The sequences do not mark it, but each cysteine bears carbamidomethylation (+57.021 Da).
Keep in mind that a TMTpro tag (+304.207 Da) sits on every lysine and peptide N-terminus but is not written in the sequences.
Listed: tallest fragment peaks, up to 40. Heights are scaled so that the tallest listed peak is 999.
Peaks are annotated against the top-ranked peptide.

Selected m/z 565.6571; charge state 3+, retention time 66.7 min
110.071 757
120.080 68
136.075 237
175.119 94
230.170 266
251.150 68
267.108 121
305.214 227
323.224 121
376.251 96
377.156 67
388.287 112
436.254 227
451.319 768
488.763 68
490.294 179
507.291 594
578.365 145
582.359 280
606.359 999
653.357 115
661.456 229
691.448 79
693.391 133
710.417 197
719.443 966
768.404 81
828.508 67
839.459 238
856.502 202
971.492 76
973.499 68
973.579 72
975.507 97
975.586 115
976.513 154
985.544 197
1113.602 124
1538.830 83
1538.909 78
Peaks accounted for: immonium H (110.071), int(LH) (251.150), int(HE) (267.108), tag ion (305.214), b1 (436.254), y1 (451.319), y5(2+) (488.763), b2 (507.291), a3 (578.365), y2 (582.359), b3 (606.359), a4 (691.448), y3-NH3 (693.391), y3 (710.417), b4 (719.443), a5 (828.508), y4 (839.459), b5 (856.502), y5 (976.513), b6 (985.544), b7 (1113.602)
Putative peptide: MAVLHEQMK 0.99
Modified residues: only the fixed ones | Molecular formula: C62[13C]14H129N15[15N]4O19S2 | Monoisotopic mass: 1693.9505 Da | Mass error: -0.6 ppm | Share of listed intensity explained: 75% | Backbone bonds with an ion: 8 of 8 | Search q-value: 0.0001 | Protein match: Nuclear autoantigenic sperm protein (Nasp, Q99MD9) | Protein positions: 604-612 | Taxon: Mus musculus | Observed mass: 1693.949 Da | Residues the ladder does not order: none

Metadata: The sample material stems from Mus musculus. The sample: material: chondrocytes; extract: total protein (unenriched); fraction: 12. For digestion, trypsin was used. Instrument: Orbitrap Fusion Lumos.